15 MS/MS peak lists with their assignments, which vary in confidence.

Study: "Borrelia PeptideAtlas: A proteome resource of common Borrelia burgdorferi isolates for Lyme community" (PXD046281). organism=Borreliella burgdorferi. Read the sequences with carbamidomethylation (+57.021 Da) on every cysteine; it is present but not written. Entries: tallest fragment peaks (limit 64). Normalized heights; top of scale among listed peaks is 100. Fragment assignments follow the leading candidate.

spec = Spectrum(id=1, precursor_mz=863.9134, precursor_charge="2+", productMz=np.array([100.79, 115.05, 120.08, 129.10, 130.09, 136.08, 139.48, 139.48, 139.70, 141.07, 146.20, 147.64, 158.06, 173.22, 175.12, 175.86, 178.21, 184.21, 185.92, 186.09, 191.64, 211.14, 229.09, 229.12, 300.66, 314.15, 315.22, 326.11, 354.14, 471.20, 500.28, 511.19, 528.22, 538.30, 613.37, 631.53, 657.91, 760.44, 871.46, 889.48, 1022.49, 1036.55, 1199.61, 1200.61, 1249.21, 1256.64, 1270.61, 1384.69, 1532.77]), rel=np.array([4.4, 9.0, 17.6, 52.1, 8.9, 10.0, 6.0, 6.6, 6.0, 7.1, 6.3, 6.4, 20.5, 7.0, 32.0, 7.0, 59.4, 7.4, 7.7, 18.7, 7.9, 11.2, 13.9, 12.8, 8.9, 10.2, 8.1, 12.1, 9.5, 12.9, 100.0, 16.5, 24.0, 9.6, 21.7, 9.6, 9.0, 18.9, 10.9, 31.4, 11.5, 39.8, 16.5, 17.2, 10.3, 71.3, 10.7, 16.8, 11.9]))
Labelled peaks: 175.12 -> y1+ +R | 500.28 -> y4+ +PID | 613.37 -> y5+ +L | 760.44 -> y6+ +F | 889.48 -> y7+ +E | 1036.55 -> y8+ +F | 1199.61 -> y9+ +Y | 1256.64 -> y10+ +G | 1384.69 -> y11+ +Q | 186.09 -> int. AN | 211.14 -> int. LP | 229.12 -> int. ID | 314.15 -> int. ANQ | 120.08 -> imm(F) | 136.08 -> imm(Y) | 1200.61 -> y9+ iso1
Best candidate: [Acetyl]-N[Deamidated]ANQGYFEFLPIDR (moderate, 75%); alternatively [Acetyl]-NAN[Deamidated]QGYFEFLPIDR (very weak, 15%)
The doubt is over which residue is modified.
Measured neutral mass: 1725.812 Da

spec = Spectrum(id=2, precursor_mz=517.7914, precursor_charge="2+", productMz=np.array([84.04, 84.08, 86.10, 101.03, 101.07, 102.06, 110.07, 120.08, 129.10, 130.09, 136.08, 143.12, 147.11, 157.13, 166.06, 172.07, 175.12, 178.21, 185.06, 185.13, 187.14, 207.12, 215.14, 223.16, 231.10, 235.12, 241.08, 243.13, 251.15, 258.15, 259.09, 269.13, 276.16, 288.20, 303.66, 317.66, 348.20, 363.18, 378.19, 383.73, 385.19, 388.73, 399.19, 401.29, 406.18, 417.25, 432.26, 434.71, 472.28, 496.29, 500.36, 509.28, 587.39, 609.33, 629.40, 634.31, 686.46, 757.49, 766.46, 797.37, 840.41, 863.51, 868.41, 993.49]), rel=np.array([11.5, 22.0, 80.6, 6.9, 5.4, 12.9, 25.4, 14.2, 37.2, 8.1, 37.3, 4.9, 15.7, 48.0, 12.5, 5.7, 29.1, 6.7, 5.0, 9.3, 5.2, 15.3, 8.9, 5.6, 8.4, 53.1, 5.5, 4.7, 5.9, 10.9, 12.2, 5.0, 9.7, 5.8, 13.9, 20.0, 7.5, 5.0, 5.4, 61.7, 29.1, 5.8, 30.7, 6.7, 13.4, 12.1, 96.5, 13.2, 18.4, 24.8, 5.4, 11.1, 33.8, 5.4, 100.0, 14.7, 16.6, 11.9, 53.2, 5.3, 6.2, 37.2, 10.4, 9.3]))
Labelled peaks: 175.12 -> y1+ +R | 417.25 -> y3+ +LE | 629.40 -> y5+ +IV | 766.46 -> y6+ +H | 383.73 -> y6++ | 863.51 -> y7+ +P | 432.26 -> y7++ | 207.12 -> int. PH-CO | 215.14 -> int. LE-CO | 223.16 -> int. HI-CO | 235.12 -> int. PH | 243.13 -> int. LE | 251.15 -> int. HI | 348.20 -> int. PHI | 84.04 -> imm(E-H2O) | 86.10 -> imm(L/I) | 102.06 -> imm(E) | 110.07 -> imm(H)
Best candidate: [Acetyl]-GAPHIVLER at M+1 (strong, 90%)
Mods: acetylation on the N-terminus
Bond coverage: 5 of 8
Measured neutral mass: 1033.568 Da (M+1 peak)
Order not shown by the fragments: G1-A2, I5-V6, L7-E8

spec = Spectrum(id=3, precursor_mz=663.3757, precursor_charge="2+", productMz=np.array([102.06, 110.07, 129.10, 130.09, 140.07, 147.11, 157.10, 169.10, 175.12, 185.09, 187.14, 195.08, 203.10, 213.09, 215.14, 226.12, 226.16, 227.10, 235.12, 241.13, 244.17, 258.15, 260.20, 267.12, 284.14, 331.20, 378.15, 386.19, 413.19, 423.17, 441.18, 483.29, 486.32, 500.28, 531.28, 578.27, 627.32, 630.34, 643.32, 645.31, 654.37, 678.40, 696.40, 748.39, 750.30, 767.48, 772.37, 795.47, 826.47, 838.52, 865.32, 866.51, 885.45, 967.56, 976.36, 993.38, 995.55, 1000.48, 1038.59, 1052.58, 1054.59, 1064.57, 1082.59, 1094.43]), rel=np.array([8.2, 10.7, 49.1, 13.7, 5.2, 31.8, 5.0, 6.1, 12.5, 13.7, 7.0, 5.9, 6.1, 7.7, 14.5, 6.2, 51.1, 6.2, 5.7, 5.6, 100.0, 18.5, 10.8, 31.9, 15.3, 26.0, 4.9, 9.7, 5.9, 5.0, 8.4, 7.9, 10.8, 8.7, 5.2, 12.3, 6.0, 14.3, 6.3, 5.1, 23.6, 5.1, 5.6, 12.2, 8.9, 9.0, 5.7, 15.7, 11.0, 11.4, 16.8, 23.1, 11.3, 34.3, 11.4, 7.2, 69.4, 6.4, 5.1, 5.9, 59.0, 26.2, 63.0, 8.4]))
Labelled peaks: nothing assigned
Best candidate: unassigned
Measured neutral mass: 1324.737 Da

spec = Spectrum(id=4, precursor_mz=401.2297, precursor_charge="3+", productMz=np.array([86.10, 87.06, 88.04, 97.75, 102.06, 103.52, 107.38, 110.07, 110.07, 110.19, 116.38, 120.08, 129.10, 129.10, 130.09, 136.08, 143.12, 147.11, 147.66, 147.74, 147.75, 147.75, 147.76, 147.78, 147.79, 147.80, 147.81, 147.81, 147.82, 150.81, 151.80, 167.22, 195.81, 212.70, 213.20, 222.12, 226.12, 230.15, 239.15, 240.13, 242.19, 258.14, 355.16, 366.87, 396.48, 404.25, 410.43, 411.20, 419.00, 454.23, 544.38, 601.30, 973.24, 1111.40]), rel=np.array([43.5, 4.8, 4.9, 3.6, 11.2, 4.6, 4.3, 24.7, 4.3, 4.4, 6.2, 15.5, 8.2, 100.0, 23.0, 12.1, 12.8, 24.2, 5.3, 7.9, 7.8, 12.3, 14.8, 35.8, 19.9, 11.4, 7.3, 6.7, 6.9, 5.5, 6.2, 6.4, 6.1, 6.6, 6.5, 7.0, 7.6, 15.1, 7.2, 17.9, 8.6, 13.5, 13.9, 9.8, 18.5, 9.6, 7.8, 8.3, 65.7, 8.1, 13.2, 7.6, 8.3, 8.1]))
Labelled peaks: nothing assigned
Best candidate: no reliable match
Measured neutral mass: 1200.667 Da

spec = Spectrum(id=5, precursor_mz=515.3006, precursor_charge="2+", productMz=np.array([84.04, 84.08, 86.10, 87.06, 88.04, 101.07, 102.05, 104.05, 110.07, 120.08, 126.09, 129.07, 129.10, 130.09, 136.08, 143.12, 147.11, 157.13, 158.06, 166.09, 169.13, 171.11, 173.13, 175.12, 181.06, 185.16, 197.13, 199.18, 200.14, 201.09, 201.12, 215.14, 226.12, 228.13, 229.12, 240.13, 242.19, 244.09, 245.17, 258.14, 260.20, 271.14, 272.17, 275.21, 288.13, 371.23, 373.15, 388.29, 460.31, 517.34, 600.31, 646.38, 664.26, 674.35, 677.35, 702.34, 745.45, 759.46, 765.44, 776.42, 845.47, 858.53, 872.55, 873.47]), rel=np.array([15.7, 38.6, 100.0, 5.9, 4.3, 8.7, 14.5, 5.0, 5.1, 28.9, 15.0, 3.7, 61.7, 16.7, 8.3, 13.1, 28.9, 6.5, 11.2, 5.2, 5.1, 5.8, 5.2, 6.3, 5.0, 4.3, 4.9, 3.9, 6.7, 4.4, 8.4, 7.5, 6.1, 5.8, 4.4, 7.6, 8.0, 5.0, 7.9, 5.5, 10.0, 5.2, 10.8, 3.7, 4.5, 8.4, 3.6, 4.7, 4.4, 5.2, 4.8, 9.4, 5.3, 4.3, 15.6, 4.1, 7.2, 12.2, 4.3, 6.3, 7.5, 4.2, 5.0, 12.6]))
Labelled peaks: 147.11 -> y1+ +K | 275.21 -> y2+ +K | 388.29 -> y3+ +L | 517.34 -> y4+ +E | 646.38 -> y5+ +E | 759.46 -> y6+ +L | 872.55 -> y7+ +L | 129.10 -> y1-H2O+ | 130.09 -> y1-NH3+ | 371.23 -> y6-H2O++ | 129.07 -> a1+ | 84.04 -> imm(E-H2O) | 84.08 -> imm(K-NH3) | 86.10 -> imm(L/I) | 87.06 -> imm(N) | 102.05 -> imm(E)
Best candidate: [Acetyl]-NLLEELKK at M+1 (moderate, 75%); alternatively [Acetyl]-N[Deamidated]LLEELKK (very weak, 15%)
Either deamidation, or the instrument picked a heavier isotope.
Measured neutral mass: 1028.587 Da (M+1 peak)

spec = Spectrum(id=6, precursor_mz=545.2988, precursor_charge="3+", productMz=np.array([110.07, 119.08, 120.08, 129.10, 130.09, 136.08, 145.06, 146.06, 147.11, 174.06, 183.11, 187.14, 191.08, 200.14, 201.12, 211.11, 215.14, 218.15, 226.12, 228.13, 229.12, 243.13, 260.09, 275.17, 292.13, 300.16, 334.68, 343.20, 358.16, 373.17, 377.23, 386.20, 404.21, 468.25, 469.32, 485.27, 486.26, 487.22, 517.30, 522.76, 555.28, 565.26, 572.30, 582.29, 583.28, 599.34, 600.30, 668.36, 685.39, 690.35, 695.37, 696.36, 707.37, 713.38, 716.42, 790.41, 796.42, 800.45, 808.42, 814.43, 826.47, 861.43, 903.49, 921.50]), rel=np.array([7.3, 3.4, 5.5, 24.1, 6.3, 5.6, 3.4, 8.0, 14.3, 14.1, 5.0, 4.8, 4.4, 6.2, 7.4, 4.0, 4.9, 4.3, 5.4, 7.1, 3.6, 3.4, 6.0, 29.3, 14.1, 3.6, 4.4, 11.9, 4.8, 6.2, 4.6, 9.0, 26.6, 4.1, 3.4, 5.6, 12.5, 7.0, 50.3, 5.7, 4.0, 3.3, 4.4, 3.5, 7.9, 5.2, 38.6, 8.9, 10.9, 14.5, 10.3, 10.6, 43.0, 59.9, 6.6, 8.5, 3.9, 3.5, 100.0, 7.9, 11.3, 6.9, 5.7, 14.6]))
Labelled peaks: nothing assigned
Best candidate: no peptide assigned
Measured neutral mass: 1632.875 Da

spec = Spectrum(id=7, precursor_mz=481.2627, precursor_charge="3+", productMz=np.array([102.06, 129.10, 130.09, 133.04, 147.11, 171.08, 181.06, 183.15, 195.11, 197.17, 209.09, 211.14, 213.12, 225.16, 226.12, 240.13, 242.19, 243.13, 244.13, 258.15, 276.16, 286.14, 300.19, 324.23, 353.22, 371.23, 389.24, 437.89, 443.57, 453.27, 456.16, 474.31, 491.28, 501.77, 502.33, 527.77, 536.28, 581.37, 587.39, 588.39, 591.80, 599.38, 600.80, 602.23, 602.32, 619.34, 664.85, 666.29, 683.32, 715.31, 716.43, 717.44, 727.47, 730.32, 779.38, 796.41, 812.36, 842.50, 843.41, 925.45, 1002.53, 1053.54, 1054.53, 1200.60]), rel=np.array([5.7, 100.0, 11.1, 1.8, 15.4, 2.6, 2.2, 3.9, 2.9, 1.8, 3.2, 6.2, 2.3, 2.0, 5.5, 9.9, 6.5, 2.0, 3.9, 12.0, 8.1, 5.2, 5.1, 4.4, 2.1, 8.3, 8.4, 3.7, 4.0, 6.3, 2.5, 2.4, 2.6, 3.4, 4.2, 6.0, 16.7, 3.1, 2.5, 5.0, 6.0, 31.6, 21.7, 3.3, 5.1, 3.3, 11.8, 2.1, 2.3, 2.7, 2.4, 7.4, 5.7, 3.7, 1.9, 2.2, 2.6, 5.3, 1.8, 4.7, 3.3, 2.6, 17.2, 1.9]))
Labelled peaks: 147.11 -> y1+ +K | 389.24 -> y3+ +Q[Deamidated]L | 536.28 -> y9++ | 664.85 -> y12++ +SGI | 443.57 -> y12+++ | 258.15 -> b3+ +ISG | 371.23 -> b4+ +I | 925.45 -> b9+ | 1053.54 -> b10+ +K | 591.80 -> b11++ +Q[Deamidated] | 129.10 -> y1-H2O+ | 130.09 -> y1-NH3+ | 242.19 -> y2-H2O+ | 1054.53 -> y9-NH3+ | 527.77 -> y9-NH3++ | 240.13 -> b3-H2O+ | 353.22 -> b4-H2O+ | 286.14 -> int. GID
Best candidate: ISGIDLPNN[Deamidated]KQ[Deamidated]LK (very weak, 35%); alternatively ISGIDLPN[Deamidated]NKQ[Deamidated]LK (very weak, 30%); alternatively ISGIDLPN[Deamidated]N[Deamidated]KQLK (very weak, 25%)
The doubt is over which residue is modified.
Measured neutral mass: 1440.766 Da

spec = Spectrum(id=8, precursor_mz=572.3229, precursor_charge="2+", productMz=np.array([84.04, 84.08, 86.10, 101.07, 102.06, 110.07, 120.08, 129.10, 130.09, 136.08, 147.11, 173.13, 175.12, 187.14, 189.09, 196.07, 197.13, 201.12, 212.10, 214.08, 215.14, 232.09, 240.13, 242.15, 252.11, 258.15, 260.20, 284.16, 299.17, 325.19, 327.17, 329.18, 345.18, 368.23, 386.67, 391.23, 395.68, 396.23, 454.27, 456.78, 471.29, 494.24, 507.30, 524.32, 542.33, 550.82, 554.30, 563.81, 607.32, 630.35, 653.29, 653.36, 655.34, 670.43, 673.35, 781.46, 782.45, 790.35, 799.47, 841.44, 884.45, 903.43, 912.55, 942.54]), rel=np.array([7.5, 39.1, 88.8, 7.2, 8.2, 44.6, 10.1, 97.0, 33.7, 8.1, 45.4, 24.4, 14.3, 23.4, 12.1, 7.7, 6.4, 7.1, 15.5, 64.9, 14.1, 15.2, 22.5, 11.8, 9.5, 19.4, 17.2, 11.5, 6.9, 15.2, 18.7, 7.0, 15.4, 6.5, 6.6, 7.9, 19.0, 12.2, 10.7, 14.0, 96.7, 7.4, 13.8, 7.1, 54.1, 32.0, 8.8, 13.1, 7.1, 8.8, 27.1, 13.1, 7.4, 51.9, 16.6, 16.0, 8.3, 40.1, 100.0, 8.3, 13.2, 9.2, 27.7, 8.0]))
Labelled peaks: 147.11 -> y1+ +K | 260.20 -> y2+ +I | 471.29 -> y4+ +PN | 542.33 -> y5+ +A | 670.43 -> y6+ +K | 799.47 -> y7+ +E | 912.55 -> y8+ +I | 456.78 -> y8++ | 507.30 -> y9++ +T | 129.10 -> y1-H2O+ | 130.09 -> y1-NH3+ | 454.27 -> y4-NH3+ | 781.46 -> y7-H2O+ | 782.45 -> y7-NH3+ | 391.23 -> y7-H2O++ | 102.06 -> a1+ | 187.14 -> int. TI-CO | 197.13 -> int. TI-H2O | 212.10 -> int. PN | 215.14 -> int. TI | 240.13 -> int. EK-H2O | 258.15 -> int. EK | 325.19 -> int. PNI | 329.18 -> int. EKA | 396.23 -> int. APNI | 84.04 -> imm(E-H2O) | 84.08 -> imm(K-NH3) | 86.10 -> imm(L/I)
Best candidate: [Acetyl]-STIEKAPNIK at M+1 (strong, 90%)
Mods: acetylation on the N-terminus
Bond coverage: 8 of 9
Measured neutral mass: 1142.631 Da (M+1 peak)
Order not shown by the fragments: P7-N8

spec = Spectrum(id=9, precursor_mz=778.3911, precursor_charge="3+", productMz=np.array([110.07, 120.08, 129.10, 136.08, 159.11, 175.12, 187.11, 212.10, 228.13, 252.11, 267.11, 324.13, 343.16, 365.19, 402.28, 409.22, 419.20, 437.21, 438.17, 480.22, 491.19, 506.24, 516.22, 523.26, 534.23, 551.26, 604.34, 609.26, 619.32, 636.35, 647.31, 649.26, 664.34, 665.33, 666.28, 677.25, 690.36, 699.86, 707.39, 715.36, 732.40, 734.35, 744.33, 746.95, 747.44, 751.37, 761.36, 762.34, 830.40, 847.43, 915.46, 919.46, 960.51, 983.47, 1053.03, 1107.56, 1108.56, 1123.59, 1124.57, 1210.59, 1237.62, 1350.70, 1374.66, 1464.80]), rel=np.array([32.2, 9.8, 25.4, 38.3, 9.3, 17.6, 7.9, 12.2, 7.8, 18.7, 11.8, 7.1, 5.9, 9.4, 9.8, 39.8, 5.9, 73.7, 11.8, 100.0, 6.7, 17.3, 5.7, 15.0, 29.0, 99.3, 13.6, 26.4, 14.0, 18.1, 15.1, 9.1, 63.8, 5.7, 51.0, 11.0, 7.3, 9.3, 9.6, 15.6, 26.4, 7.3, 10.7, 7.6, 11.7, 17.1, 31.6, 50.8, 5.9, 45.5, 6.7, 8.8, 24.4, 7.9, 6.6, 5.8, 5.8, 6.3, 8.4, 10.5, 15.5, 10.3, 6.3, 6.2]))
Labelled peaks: 175.12 -> y1+ +R | 402.28 -> y3+ +VK | 604.34 -> y5+ +SD | 732.40 -> y6+ +Q | 847.43 -> y7+ +D | 960.51 -> y8+ +L | 1237.62 -> y10+ +NY | 1350.70 -> y11+ +L | 343.16 -> b3+ +[Acetyl]-SVN | 830.40 -> y7-NH3+ | 110.07 -> imm(H) | 136.08 -> imm(Y)
Best candidate: [Acetyl]-SVNM[Oxidation]LEHILNYLDQSDVKR at M+1 (weak, 55%); alternatively [Acetyl]-SVN[Deamidated]M[Oxidation]LEHILNYLDQSDVKR (very weak, 35%)
Either deamidation, or the instrument picked a heavier isotope.
Measured neutral mass: 2332.151 Da (M+1 peak)

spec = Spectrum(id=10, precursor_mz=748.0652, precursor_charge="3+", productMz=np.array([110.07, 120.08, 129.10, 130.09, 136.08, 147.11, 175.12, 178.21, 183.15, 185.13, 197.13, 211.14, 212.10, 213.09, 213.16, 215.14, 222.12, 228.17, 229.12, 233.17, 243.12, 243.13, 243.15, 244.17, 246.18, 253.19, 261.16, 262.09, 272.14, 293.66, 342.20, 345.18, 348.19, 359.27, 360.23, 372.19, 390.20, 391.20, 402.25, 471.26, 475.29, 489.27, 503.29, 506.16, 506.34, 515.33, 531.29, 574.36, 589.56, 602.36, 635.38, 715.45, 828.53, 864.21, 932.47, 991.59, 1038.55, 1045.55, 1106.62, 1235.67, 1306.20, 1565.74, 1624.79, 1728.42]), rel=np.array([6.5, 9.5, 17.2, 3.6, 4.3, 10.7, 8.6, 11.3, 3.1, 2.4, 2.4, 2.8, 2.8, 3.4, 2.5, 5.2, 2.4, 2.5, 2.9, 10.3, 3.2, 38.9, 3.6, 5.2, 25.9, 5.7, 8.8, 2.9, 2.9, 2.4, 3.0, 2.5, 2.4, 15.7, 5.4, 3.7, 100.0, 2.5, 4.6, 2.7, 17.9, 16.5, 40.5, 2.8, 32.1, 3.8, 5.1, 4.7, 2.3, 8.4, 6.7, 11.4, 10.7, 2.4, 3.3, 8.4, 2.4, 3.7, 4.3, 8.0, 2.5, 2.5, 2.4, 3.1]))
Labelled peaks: nothing assigned
Best candidate: unknown
Measured neutral mass: 2241.174 Da

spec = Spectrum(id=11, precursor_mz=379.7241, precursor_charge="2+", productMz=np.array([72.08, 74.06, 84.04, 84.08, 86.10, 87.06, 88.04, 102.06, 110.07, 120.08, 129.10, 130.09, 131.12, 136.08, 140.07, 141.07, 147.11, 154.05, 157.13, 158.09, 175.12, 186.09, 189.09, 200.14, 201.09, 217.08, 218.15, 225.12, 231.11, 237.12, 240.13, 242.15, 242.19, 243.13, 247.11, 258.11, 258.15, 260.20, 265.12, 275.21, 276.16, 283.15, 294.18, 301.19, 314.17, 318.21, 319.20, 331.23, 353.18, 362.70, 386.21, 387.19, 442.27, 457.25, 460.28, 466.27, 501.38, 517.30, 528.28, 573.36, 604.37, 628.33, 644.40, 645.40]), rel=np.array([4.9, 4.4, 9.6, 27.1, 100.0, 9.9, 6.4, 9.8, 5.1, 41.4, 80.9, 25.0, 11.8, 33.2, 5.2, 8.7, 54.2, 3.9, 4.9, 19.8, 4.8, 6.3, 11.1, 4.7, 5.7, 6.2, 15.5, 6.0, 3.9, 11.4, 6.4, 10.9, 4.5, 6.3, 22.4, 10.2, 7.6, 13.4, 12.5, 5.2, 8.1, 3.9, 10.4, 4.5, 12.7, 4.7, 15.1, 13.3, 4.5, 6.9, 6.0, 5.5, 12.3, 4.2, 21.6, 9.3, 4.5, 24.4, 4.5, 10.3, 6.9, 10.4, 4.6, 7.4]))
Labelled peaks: 147.11 -> y1+ +K | 260.20 -> y2+ +I | 331.23 -> y3+ +A | 460.28 -> y4+ +E | 517.30 -> y5+ +G | 645.40 -> y6+ +K | 240.13 -> b2+ +[Glu->pyro-Glu]-EK | 129.10 -> y1-H2O+ | 130.09 -> y1-NH3+ | 242.19 -> y2-H2O+ | 442.27 -> y4-H2O+ | 84.04 -> a1+ | 258.11 -> int. GEA | 314.17 -> int. EAI | 386.21 -> int. KGEA | 84.08 -> imm(K-NH3) | 86.10 -> imm(L/I) | 102.06 -> imm(E)
Best candidate: [Glu->pyro-Glu]-EKGEAIK at M+2 (strong, 90%)
Mods: cyclisation to pyroglutamate on the N-terminus
Bond coverage: 6 of 6
Measured neutral mass: 757.434 Da (M+2 peak)
Order not shown by the fragments: none

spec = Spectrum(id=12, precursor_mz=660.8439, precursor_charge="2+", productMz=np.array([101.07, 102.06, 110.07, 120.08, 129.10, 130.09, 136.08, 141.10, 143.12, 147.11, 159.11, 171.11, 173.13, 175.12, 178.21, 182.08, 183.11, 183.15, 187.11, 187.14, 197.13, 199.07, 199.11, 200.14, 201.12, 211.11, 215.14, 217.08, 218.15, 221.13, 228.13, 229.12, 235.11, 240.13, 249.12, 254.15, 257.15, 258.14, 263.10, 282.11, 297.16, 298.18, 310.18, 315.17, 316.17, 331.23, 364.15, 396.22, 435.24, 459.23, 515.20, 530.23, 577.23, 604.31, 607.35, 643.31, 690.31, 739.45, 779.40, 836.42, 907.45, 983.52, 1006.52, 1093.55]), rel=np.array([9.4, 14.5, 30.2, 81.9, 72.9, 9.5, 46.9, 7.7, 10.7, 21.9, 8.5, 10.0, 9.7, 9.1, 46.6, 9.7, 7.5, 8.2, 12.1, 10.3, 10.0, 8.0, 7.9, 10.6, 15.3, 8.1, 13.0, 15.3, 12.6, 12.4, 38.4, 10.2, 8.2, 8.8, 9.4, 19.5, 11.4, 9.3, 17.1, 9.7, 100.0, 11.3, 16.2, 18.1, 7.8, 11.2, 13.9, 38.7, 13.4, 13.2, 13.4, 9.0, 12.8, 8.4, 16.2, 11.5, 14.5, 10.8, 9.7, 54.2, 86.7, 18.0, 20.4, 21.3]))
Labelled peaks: 147.11 -> y1+ +K | 218.15 -> y2+ +A | 331.23 -> y3+ +L | 607.35 -> y5+ +FE | 779.40 -> y7+ +GD | 836.42 -> y8+ +G | 907.45 -> y9+ +A | 1006.52 -> y10+ +V | 1093.55 -> y11+ +S | 129.10 -> y1-H2O+ | 130.09 -> y1-NH3+ | 200.14 -> y2-H2O+ | 201.12 -> y2-NH3+ | 228.13 -> int. VAG | 240.13 -> int. SVA-H2O | 258.14 -> int. SVA | 315.17 -> int. SVAG | 102.06 -> imm(E) | 120.08 -> imm(F) | 316.17 -> int. SVAG iso1
Best candidate: [Acetyl]-ALSVAGGDFELAK at M+1 (very strong, 99%)
Mods: acetylation on the N-terminus
Bond coverage: 9 of 12
Measured neutral mass: 1319.673 Da (M+1 peak)
Order not shown by the fragments: A1-L2, G7-D8, F9-E10

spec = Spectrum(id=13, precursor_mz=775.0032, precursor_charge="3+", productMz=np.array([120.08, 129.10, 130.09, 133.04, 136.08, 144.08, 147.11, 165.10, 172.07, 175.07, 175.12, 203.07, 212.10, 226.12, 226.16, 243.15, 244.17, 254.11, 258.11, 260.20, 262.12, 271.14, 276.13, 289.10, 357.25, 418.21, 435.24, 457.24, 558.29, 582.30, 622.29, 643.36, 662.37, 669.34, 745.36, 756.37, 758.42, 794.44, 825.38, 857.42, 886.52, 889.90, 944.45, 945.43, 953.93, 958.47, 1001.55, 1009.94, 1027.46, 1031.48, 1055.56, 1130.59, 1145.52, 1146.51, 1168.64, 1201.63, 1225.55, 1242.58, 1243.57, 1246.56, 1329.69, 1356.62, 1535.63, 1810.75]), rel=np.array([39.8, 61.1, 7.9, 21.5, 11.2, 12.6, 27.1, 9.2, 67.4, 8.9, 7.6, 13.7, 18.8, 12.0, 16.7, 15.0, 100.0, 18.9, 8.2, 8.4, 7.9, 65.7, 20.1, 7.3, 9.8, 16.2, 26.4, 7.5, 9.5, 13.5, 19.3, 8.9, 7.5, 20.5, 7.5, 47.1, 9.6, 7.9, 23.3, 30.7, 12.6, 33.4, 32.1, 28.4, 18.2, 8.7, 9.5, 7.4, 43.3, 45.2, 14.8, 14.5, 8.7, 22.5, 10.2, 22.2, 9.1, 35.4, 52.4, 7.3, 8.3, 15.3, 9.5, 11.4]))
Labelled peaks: 175.12 -> y1+ +R | 435.24 -> y3+ +PY | 582.30 -> y4+ +F | 669.34 -> y5+ +S | 756.37 -> y6+ +S | 857.42 -> y7+ +T | 944.45 -> y8+ +S | 1031.48 -> y9+ +S | 1146.51 -> y10+ +N[Deamidated] | 1243.57 -> y11+ +P | 622.29 -> y11++ | 203.07 -> b2+ +SD | 418.21 -> y3-NH3+ | 1225.55 -> y11-H2O+ | 175.07 -> a2+ | 457.24 -> int. DVKN | 120.08 -> imm(F) | 133.04 -> imm(C(cam)) | 136.08 -> imm(Y)
Best candidate: SDCNFDVKNPN[Deamidated]SSTSSFPYR (moderate, 75%); alternatively SDCN[Deamidated]FDVKNPNSSTSSFPYR (very weak, 20%)
The doubt is over which residue is modified.
Measured neutral mass: 2321.988 Da

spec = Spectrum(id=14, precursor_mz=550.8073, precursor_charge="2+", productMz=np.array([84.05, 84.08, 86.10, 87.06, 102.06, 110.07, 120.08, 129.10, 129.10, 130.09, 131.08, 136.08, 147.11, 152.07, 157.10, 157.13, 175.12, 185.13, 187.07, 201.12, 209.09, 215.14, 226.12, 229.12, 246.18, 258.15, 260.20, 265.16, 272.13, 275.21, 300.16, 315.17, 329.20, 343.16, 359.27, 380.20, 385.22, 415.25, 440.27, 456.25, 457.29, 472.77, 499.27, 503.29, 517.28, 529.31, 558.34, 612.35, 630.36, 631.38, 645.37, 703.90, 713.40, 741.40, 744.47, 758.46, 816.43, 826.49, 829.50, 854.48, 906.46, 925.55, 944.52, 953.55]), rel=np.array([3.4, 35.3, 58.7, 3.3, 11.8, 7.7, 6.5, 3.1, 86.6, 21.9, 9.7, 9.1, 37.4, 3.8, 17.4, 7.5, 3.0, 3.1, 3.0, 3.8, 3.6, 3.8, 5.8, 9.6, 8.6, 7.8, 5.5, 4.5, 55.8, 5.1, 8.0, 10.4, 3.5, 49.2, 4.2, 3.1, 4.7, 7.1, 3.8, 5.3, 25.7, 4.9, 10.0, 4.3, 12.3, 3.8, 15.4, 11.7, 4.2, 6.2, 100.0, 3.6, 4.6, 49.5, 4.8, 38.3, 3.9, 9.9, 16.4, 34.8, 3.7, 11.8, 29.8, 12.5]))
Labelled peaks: 147.11 -> y1+ +K | 260.20 -> y2+ +I | 645.37 -> y5+ +QEQ | 758.46 -> y6+ +L | 829.50 -> y7+ +A | 415.25 -> y7++ | 272.13 -> b2+ +[Acetyl]-TQ | 343.16 -> b3+ +A | 456.25 -> b4+ +L | 129.10 -> y1-H2O+ | 130.09 -> y1-NH3+ | 741.40 -> y6-NH3+ | 315.17 -> a3+ | 157.13 -> int. AL-CO | 185.13 -> int. AL | 84.05 -> imm(E-H2O) | 84.08 -> imm(K-NH3) | 86.10 -> imm(L/I) | 102.06 -> imm(E)
Best candidate: [Acetyl]-TQALQEQIK (strong, 90%)
Mods: acetylation on the N-terminus
Bond coverage: 5 of 8
Measured neutral mass: 1099.600 Da
Order not shown by the fragments: T1-Q2, Q5-Q7

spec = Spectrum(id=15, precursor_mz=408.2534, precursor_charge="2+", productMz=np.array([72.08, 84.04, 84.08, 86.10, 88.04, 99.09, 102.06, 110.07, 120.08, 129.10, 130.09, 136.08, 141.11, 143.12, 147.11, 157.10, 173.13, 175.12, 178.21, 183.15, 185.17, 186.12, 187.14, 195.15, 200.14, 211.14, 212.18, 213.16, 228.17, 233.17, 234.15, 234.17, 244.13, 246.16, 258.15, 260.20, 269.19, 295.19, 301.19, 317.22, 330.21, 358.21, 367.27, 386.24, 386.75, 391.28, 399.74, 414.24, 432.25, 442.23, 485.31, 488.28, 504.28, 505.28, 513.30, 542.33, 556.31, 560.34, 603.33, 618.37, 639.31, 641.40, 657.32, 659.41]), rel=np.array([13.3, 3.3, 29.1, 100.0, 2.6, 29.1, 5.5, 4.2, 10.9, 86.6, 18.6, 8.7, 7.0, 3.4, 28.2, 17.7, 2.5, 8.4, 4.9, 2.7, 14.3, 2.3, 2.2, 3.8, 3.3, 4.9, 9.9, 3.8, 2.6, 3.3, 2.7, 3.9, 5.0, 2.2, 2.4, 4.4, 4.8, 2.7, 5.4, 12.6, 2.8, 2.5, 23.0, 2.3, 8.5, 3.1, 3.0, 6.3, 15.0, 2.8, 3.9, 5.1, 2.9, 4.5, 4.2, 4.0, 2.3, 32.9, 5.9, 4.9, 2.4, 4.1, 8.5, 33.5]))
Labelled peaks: 147.11 -> y1+ +K | 260.20 -> y2+ +L | 317.22 -> y3+ +G | 432.25 -> y4+ +D | 560.34 -> y5+ +K | 659.41 -> y6+ +V | 330.21 -> y6++ | 129.10 -> y1-H2O+ | 130.09 -> y1-NH3+ | 414.24 -> y4-H2O+ | 542.33 -> y5-H2O+ | 641.40 -> y6-H2O+ | 228.17 -> int. VK | 244.13 -> int. KD | 72.08 -> imm(V) | 84.08 -> imm(K-NH3) | 86.10 -> imm(L/I) | 88.04 -> imm(D)
Best candidate: [Acetyl]-IVKDGLK at M+1 (strong, 90%)
Mods: acetylation on the N-terminus
Bond coverage: 6 of 6
Measured neutral mass: 814.492 Da (M+1 peak)
Order not shown by the fragments: none